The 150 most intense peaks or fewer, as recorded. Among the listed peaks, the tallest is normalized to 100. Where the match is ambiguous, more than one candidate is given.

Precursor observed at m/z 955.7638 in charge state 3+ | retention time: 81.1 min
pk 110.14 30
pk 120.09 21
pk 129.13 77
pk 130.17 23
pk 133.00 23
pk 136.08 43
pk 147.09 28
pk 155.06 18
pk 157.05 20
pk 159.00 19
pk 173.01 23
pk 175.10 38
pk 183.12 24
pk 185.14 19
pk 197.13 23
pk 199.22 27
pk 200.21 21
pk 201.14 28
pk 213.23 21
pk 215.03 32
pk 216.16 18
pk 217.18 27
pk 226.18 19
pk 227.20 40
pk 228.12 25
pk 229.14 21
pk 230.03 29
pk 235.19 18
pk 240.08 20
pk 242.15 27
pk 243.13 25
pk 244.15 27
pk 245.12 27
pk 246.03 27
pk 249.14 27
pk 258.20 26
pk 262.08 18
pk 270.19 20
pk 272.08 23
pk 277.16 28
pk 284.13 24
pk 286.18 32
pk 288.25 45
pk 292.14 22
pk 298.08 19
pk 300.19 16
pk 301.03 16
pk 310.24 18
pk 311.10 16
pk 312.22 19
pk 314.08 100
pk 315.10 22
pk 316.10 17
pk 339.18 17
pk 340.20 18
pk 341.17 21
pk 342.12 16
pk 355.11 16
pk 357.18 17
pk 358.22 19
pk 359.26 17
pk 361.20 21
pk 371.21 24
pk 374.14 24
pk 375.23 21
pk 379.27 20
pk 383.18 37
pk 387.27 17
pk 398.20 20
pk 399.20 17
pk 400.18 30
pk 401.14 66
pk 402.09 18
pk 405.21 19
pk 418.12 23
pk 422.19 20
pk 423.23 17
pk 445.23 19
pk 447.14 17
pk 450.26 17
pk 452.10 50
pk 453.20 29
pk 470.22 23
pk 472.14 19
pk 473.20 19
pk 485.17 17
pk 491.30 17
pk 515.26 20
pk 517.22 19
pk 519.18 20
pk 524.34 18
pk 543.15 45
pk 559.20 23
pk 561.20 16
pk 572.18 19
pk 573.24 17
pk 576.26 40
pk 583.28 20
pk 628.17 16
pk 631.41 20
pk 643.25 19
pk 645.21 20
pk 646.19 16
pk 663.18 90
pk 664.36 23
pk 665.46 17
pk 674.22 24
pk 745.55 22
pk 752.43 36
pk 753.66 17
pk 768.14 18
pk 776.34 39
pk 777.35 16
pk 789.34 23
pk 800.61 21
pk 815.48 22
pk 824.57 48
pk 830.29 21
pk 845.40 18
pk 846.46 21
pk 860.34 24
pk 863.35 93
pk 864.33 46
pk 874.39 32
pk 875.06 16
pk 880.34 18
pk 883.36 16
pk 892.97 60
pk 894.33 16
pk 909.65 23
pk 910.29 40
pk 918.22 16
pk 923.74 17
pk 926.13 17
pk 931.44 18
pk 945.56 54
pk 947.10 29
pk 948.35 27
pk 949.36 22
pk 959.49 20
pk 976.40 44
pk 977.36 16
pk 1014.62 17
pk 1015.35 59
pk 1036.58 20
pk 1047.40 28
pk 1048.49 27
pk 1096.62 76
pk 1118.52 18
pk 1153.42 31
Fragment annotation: 110.14 H immonium, 120.09 F immonium, 136.08 Y immonium, 157.05 y1-H2O, 175.10 y1, 215.03 a2, 244.15 y2-H2O, 245.12 y2-NH3, 262.08 y2, 286.18 a3, 314.08 b3, 401.14 b4, 402.09 b4 M+1, 422.19 y3, 519.18 y4, 543.15 b5-H2O, 559.20 y5-NH3, 561.20 b5, 576.26 y5, 645.21 y6-H2O, 663.18 y6, 664.36 y6 M+1, 674.22 b6, 752.43 b12 2+, 776.34 y7, 777.35 y7 M+1, 824.57 y15 2+, 863.35 y8, 864.33 y8 M+1, 874.39 b14 2+, 892.97 y16 2+, 910.29 b15 2+, 945.56 b16 2+, 976.40 y9, 977.36 y9 M+1, 1015.35 y18 2+, 1047.40 y10, 1096.62 y19 2+, 1118.52 y11, 1153.42 y20 2+
Possible sequences:
1) C(+39.99)VASC(+57.02)IYDEHREPFAALSISGPC(+57.02)SR (leaning)
Observed mass: 2864.270 Da

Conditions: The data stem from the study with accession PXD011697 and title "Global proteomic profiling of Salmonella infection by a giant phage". Sample origin: Salmonella phage SPN3US. Experimental condition: material: cells; medium: M9CA medium with glucose. The digestion used trypsin. Which instrument? Orbitrap Fusion Lumos. Fragment tolerance: 0.5 m/z.